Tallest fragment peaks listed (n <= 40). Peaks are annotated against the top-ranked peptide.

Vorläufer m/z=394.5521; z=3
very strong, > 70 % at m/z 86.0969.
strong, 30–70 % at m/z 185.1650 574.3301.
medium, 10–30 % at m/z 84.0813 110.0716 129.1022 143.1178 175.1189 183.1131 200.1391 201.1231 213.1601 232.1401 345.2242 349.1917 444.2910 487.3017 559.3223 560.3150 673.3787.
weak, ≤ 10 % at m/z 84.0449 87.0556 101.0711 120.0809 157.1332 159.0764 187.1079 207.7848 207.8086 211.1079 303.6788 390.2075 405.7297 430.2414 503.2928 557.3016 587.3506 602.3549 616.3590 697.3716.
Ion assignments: 86.0969 = Imm-L/I; 87.0556 = a1; 110.0716 = Imm-H; 175.1189 = y1; 349.1917 = y7++; 390.2075 = y4; 405.7297 = y8++; 503.2928 = y5; 560.3150 = y6; 697.3716 = y7
Ranked matches: {"NSAVIHGIGGTR": "99%"}
Modified residues: none; Molecular formula: C49H84N18O16; Share of listed intensity explained: 34%; Order not fixed by the main ion series: N1-V4, G9-T11

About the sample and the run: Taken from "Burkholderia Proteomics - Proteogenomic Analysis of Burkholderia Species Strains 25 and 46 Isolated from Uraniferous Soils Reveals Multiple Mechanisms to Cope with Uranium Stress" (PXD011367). The sample material stems from Burkholderia sp. H5.7(2011). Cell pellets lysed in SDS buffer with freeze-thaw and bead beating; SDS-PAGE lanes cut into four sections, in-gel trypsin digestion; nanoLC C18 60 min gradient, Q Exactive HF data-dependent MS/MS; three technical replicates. Recorded for this sample: strain: SRS-46; genome: SAMN08567954; material: cells; treatment: uranyl nitrate; dose: 1000 µM uranium; time: 1 day; medium: 4 M medium with 0.04% yeast extract. The proteins had been digested by trypsin.